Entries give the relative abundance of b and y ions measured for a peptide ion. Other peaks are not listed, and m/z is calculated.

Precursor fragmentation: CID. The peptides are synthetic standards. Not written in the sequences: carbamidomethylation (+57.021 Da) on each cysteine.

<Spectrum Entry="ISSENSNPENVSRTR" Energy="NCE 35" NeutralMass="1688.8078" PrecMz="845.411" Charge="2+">
<mz>276.167 417.198 432.268 479.757 519.300 531.241 580.294 618.368 637.316 701.837 732.316 745.353 758.355 788.869 829.369 958.411 1072.454 1159.581 1171.523 1414.656 1515.703</mz>
<intensity>6 1 3 13 9 4 17 11 100 10 56 24 3 20 3 39 6 3 7 11 16</intensity>
<ion>"y_2" "b_4" "y_3" "y_8++" "y_4" "b_5" "y_10++" "y_5" "y_11++" "y_12++" "b_7" "y_13++" "b_14++" "y_14++" "b_8" "b_9" "b_10" "y_10" "b_11" "b_13" "b_14"</ion>
</Spectrum>

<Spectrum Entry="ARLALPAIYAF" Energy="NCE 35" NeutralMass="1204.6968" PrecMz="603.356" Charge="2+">
<mz>237.123 400.187 403.766 412.267 485.298 513.271 520.816 525.351 584.308 622.404 681.361 693.441 806.525 969.588 1040.625</mz>
<intensity>5 9 3 1 35 2 100 12 4 3 11 2 20 11 5</intensity>
<ion>"y_2" "y_3" "b_8++" "b_4" "b_9++" "y_4" "b_10++" "b_5" "y_5" "b_6" "y_6" "b_7" "b_8" "b_9" "b_10"</ion>
</Spectrum>

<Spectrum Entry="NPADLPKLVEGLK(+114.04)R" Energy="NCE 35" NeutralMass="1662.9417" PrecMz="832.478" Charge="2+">
<mz>283.140 368.703 398.167 417.257 511.251 528.830 530.341 539.301 567.811 577.356 587.362 608.304 624.353 633.898 691.412 716.405 726.930 736.399 745.422 775.457 815.473 849.483 928.557 948.551 1056.652 1077.594 1153.705 1247.699 1266.789 1381.816 1452.853 1489.837</mz>
<intensity>2 3 20 3 14 2 2 1 6 10 26 2 2 22 13 19 20 3 2 28 39 7 17 5 4 12 100 2 18 12 2 3</intensity>
<ion>"b_3" "b_7++" "b_4" "y_2" "b_5" "y_8++" "y_3" "b_10++" "b_11++" "y_9++" "y_4" "b_6" "b_12++" "y_10++" "y_11++" "y_5" "y_12++" "b_7" "b_13++" "y_13++" "y_6" "b_8" "y_7" "b_9" "y_8" "b_10" "y_9" "b_12" "y_10" "y_11" "y_12" "b_13"</ion>
</Spectrum>

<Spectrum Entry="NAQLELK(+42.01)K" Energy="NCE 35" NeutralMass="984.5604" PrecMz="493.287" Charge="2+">
<mz>147.113 186.087 280.176 314.146 317.218 400.747 427.230 430.302 436.266 556.273 559.345 669.357 672.429 800.488 839.462 871.525</mz>
<intensity>7 20 4 43 14 31 28 25 22 11 62 6 100 76 33 2</intensity>
<ion>"y_1" "b_2" "y_4++" "b_3" "y_2" "y_6++" "b_4" "y_3" "y_7++" "b_5" "y_4" "b_6" "y_5" "y_6" "b_7" "y_7"</ion>
</Spectrum>

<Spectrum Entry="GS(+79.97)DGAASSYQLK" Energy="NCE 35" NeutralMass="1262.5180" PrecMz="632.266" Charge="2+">
<mz>225.027 260.197 388.255 434.232 462.743 468.113 520.256 539.150 551.319 603.756 638.351 713.214 725.383 796.420 867.457 924.479 1039.505 1117.420</mz>
<intensity>1 5 6 2 3 3 1 100 16 38 9 1 34 35 3 5 2 3</intensity>
<ion>"b_2" "y_2" "y_3" "y_8++" "y_9++" "b_5" "y_10++" "b_6" "y_4" "y_11++" "y_5" "b_8" "y_6" "y_7" "y_8" "y_9" "y_10" "b_11"</ion>
</Spectrum>

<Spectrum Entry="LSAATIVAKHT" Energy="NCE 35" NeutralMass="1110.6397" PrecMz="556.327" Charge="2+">
<mz>201.123 257.124 272.160 278.166 334.708 343.198 385.219 420.751 428.269 444.245 456.257 496.798 499.785 656.398 668.409 727.435 769.457 840.494 855.530 911.531 992.589 998.563</mz>
<intensity>7 24 10 2 2 12 15 11 3 12 79 100 47 11 38 8 50 17 10 15 10 3</intensity>
<ion>"b_2" "y_2" "b_3" "y_5++" "y_6++" "b_4" "y_3" "y_8++" "b_9++" "b_5" "y_4" "b_10++" "y_10++" "b_7" "y_6" "b_8" "y_7" "y_8" "b_9" "y_9" "b_10" "y_10"</ion>
</Spectrum>

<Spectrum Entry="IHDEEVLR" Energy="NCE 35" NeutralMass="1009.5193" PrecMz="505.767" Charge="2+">
<mz>175.119 251.150 288.203 366.177 387.271 449.225 495.220 516.314 624.262 645.357 723.331 760.384 836.415 897.442</mz>
<intensity>2 39 2 7 4 100 3 4 3 12 2 85 2 2</intensity>
<ion>"y_1" "b_2" "y_2" "b_3" "y_3" "y_7++" "b_4" "y_4" "b_5" "y_5" "b_6" "y_6" "b_7" "y_7"</ion>
</Spectrum>

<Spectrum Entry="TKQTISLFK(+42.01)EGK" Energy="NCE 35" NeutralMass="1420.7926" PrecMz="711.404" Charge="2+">
<mz>204.134 230.150 333.177 358.208 459.256 482.279 503.282 545.319 572.340 596.832 638.351 650.351 659.372 660.880 763.435 772.456 850.467 919.525 963.551 1064.599 1089.630 1192.657 1218.673 1275.694</mz>
<intensity>2 14 4 15 6 1 14 2 31 5 1 26 10 15 18 9 100 8 27 61 9 74 12 10</intensity>
<ion>"y_2" "b_2" "y_3" "b_3" "b_4" "y_8++" "y_4" "b_9++" "b_5" "y_10++" "b_11++" "y_5" "b_6" "y_11++" "y_6" "b_7" "y_7" "b_8" "y_8" "y_9" "b_9" "y_10" "b_10" "b_11"</ion>
</Spectrum>

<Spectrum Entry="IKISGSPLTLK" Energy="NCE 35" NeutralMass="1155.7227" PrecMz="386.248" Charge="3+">
<mz>130.602 147.113 242.186 260.197 286.194 293.682 329.710 342.208 361.245 442.302 449.274 458.279 474.329 499.324 522.327 571.381 586.356 715.435</mz>
<intensity>1 2 5 2 100 10 4 4 19 1 9 7 15 3 25 37 26 1</intensity>
<ion>"y_2++" "y_1" "b_2" "y_2" "y_5++" "b_6++" "y_6++" "b_7++" "y_3" "b_4" "b_9++" "y_9++" "y_4" "b_5" "y_10++" "y_5" "b_6" "y_7"</ion>
</Spectrum>

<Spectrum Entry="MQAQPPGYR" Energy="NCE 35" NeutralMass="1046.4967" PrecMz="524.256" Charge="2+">
<mz>260.106 331.143 395.204 459.202 492.257 556.255 589.309 717.368 788.405 916.464</mz>
<intensity>30 14 1 50 7 1 100 15 50 1</intensity>
<ion>"b_2" "b_3" "y_3" "b_4" "y_4" "b_5" "y_5" "y_6" "y_7" "y_8"</ion>
</Spectrum>

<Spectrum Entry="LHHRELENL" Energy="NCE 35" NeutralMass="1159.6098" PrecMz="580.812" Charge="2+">
<mz>246.145 251.150 375.187 388.209 393.722 455.741 458.243 488.271 515.265 524.270 544.310 673.353 773.415 786.437 910.474 915.480</mz>
<intensity>5 54 2 7 3 10 26 3 98 57 5 5 15 16 100 16</intensity>
<ion>"y_2" "b_2" "y_3" "b_3" "b_6++" "y_7++" "b_7++" "y_4" "b_8++" "y_8++" "b_4" "b_5" "y_6" "b_6" "y_7" "b_7"</ion>
</Spectrum>

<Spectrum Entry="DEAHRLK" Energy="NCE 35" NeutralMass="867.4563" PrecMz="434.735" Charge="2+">
<mz>147.113 227.090 245.077 260.197 277.182 305.141 312.701 316.114 361.683 377.222 416.298 453.173 553.357 609.274 624.394 722.358</mz>
<intensity>8 1 38 8 17 7 100 6 8 64 41 9 49 14 40 20</intensity>
<ion>"y_1" "b_4++" "b_2" "y_2" "y_4++" "b_5++" "y_5++" "b_3" "b_6++" "y_6++" "y_3" "b_4" "y_4" "b_5" "y_5" "b_6"</ion>
</Spectrum>

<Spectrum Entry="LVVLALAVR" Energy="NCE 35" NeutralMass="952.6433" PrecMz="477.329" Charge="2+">
<mz>175.119 213.160 274.187 312.228 345.224 371.253 420.787 425.312 458.309 496.349 529.346 609.433 642.430 680.471 741.498 779.539 840.567</mz>
<intensity>7 34 19 16 20 20 9 18 29 15 29 15 24 19 100 11 2</intensity>
<ion>"y_1" "b_2" "y_2" "b_3" "y_3" "y_7++" "y_8++" "b_4" "y_4" "b_5" "y_5" "b_6" "y_6" "b_7" "y_7" "b_8" "y_8"</ion>
</Spectrum>